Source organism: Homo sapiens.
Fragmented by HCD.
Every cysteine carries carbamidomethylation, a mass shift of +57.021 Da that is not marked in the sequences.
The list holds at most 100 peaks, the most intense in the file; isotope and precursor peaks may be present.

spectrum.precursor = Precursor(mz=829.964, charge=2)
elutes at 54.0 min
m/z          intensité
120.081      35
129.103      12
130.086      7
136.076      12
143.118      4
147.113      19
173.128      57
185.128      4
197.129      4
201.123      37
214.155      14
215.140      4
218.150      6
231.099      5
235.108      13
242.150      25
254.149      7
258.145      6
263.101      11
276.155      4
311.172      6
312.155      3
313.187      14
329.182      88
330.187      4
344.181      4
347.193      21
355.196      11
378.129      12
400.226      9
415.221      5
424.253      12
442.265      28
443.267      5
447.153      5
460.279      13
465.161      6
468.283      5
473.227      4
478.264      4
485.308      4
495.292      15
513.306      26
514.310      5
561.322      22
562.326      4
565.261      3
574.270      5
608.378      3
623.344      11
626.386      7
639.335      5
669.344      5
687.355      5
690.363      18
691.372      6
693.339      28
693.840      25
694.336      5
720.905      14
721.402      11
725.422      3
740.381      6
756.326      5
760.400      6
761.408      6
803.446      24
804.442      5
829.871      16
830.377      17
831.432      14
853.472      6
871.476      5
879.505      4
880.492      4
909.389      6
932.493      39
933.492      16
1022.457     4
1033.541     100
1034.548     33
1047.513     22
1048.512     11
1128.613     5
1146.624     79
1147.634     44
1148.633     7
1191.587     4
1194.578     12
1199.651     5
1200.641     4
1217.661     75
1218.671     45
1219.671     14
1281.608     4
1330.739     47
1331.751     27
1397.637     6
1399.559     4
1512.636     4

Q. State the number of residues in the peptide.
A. Peptide length = 15 residues.

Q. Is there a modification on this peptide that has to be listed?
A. The answer is no.

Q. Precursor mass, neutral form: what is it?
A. 1657.913 Da, where the mass equals 2 times (m/z − 1.00728).

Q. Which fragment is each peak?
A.
ion	m/z
y(1) +K	147.113
y(2) +E	276.155
y(3) +A	347.193
y(4) +L	460.279
y(5) +T	561.322
y(6) +E	690.363
y(7) +L	803.446
y(8) +E	932.493
y(9) +T	1033.541
y(10) +L	1146.624
y(11) +A	1217.661
y(12) +L	1330.739
b(2) +SL	201.123
b(3) +Q	329.182
b(4) +L	442.265
b(5) +A	513.306
b(6) +L	626.386
b(11)	1199.651
y(1)-H2O	129.103
y(1)-NH3	130.086
y(2)-H2O	258.145
y(10)-H2O	1128.613
y(13)-H2O^2+	720.905
b(3)-H2O	311.172
b(3)-NH3	312.155
b(4)-H2O	424.253
b(5)-H2O	495.292
b(6)-H2O	608.378
a(2)	173.128
a(5)	485.308
LA internal	185.128
LT-H2O internal	197.129
LQ-CO internal	214.155
LT internal	215.140
TE internal	231.099
LQ internal	242.150
QLA internal	313.187
LTE internal	344.181
ALTE internal	415.221
TELE internal	473.227
b(3) M+1	330.187
b(4) M+1	443.267
b(5) M+1	514.310
y(5) M+1	562.326
y(6) M+1	691.372
y(13)-H2O^2+ M+1	721.402
y(8) M+1	933.492
y(9) M+1	1034.548
y(10) M+1	1147.634
y(10) M+2	1148.633
y(11) M+1	1218.671
y(11) M+2	1219.671
y(12) M+1	1331.751

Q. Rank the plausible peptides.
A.
1) SLQLALTELETLAEK (prob. 99%)

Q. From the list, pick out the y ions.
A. y1, y2, y3, y4, y5, y6, y7, y8, y9, y10, y11 and y12.